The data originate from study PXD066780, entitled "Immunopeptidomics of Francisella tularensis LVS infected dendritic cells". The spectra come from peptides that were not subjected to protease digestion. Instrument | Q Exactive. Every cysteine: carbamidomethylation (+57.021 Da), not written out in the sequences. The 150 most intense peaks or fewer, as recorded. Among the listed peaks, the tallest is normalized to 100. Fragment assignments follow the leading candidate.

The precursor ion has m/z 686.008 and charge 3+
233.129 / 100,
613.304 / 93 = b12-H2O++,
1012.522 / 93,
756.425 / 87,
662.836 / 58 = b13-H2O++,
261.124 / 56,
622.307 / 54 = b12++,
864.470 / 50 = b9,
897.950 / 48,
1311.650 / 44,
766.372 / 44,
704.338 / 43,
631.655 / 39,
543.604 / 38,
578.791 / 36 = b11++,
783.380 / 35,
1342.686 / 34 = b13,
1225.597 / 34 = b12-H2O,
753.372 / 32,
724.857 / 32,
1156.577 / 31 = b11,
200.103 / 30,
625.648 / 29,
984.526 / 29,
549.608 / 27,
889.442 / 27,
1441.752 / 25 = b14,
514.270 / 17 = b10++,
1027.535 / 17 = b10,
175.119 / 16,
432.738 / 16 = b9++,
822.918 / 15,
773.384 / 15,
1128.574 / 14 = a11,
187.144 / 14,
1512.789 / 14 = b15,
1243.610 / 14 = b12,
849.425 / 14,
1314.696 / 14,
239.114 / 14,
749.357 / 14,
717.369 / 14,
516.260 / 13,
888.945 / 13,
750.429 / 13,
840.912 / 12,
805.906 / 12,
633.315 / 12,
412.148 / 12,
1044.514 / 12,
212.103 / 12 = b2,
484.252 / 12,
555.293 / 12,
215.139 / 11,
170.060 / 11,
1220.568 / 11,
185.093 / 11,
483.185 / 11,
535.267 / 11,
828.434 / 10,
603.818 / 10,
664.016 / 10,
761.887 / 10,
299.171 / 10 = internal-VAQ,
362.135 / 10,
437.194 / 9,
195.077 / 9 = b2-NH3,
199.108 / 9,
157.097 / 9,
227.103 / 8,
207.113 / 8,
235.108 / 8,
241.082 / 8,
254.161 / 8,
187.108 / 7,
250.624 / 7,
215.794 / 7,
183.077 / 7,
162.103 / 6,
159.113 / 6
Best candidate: NPSGRPALAYESVVAQEGNP (0.90)
Modified residues: none | Molecular formula: C88H138N26O31 | Monoisotopic mass: 2055.0021 Da | Intensity explained: 29% | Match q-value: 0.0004 | Observed mass: 2055.002 Da | Stretches of unproven order: N1-P2, S3-A9, Q16-P20